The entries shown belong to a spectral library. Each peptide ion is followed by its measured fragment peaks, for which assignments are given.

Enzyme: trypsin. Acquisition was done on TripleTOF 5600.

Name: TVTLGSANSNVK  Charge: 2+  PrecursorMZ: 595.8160
70.064   251
72.080   123 V immonium
86.094   111 L/I immonium
173.122   908 a2
187.128   88
187.143   286
201.118   496 b2
215.130   93
284.143   111
284.166   321 b3-H2O
302.167   426 b3
363.168   89
392.189   97
544.277   116 y5-NH3
561.288   130 y5
632.345   130 y6
719.348   158
719.367   152 y7
719.391   99
754.362   105
754.389   134
776.314   99
776.355   521
776.388   1000 y8
776.413   473
776.440   198
811.388   99
811.426   111
889.481   198 y9
889.520   95
890.459   136
990.485   229
990.502   158
990.513   467 y10
990.533   597
990.560   352
1005.500   178
1172.637   123
1189.448   130
1189.620   198
Posterior probability: 0.99

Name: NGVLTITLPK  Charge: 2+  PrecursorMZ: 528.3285
45.037   138
70.067   62 P immonium
72.081   101 V immonium
86.096   205 L/I immonium
89.060   222
129.100   40 y1-H2O
130.065   37
133.082   78
136.073   45
172.069   138 b2
243.139   76 a3
244.167   190 y2
249.043   48
254.108   62 b3-NH3
271.120   77
271.142   255 b3
293.070   40
337.097   56
381.107   36
381.130   38
409.191   37
411.262   41
571.379   36 y5
672.375   35
672.420   161 y6
672.442   50
740.386   44
785.451   41
785.512   368 y7
786.497   78
786.528   56 y7 M+1
819.409   36
863.424   95
879.372   50
879.401   35
907.437   56
907.461   45
923.415   83
967.453   39
1055.508   1000
Posterior probability: 0.99

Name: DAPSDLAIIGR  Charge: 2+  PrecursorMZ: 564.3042
70.065   406 P immonium
84.080   61
86.096   159 L/I immonium
129.099   103
157.093   81
159.074   223 a2
169.129   52
185.085   109
187.069   66 b2
215.136   72
232.142   112 y2
300.104   97
300.119   244 int PSD
345.203   73
345.226   128 y3
385.217   55
413.199   75 int PSDL
413.220   59
458.290   162
458.312   157 y4
471.763   196
484.241   102 int PSDLA
529.328   257
529.352   312 y5
642.391   127
642.427   226 y6
642.451   66
757.416   72
757.453   389 y7
844.422   58
844.466   364
844.497   328 y8
844.538   57
941.493   86
941.534   228 y9
941.549   1000
941.567   114
942.470   51
1127.616   118 prec
1127.669   100
Posterior probability: 0.99